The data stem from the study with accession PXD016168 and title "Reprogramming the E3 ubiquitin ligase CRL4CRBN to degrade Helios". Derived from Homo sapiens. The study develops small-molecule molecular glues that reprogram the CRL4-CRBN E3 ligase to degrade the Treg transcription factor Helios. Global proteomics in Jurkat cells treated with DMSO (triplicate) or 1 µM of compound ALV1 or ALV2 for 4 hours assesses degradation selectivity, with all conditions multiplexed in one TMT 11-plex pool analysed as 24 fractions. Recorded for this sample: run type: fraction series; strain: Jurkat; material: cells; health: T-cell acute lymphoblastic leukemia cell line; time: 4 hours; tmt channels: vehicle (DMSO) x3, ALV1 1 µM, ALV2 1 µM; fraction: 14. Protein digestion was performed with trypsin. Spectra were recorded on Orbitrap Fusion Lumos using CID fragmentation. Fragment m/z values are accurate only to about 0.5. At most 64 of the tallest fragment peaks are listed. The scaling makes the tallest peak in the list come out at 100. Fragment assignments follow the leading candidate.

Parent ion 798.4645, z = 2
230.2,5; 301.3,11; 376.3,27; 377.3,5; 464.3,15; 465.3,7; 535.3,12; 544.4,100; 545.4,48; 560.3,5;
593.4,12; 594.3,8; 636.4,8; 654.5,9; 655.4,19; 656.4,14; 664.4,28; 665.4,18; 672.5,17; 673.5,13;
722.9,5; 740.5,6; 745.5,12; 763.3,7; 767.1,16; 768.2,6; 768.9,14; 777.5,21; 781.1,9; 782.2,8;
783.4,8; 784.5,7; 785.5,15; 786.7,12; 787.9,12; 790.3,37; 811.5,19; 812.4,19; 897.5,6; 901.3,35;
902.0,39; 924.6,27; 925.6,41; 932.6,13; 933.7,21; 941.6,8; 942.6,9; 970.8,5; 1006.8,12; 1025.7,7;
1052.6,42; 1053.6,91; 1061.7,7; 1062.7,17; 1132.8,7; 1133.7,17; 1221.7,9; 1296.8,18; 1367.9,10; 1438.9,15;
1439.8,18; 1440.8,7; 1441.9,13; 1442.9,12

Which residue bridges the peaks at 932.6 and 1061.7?
Taking the difference yields 129.1, in agreement with glutamate (E), residue mass 129.0.

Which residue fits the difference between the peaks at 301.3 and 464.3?
With a residue mass of 163.1, tyrosine (Y) matches the gap of 163.0.

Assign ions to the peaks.
301.3 b1, 376.3 y1, 377.3 y1 M+1, 464.3 b2, 535.3 b3, 544.4 y3, 545.4 y3 M+1, 636.4 a4, 654.5 y4-H2O, 655.4 y4-NH3, 664.4 b4, 672.5 y4, 785.5 y5, 811.5 b5, 924.6 b6, 932.6 y6, 1052.6 b7, 1061.7 y7

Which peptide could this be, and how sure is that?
{"(+229.16)-AYAEFLQPAK(+229.16)": "confident, 99%"}

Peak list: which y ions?
y1, y3, y4, y5, y6 and y7.

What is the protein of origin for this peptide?
Coiled-coil domain-containing protein R3HCC1L (R3HCC1L, Q7Z5L2), residues 721 to 730.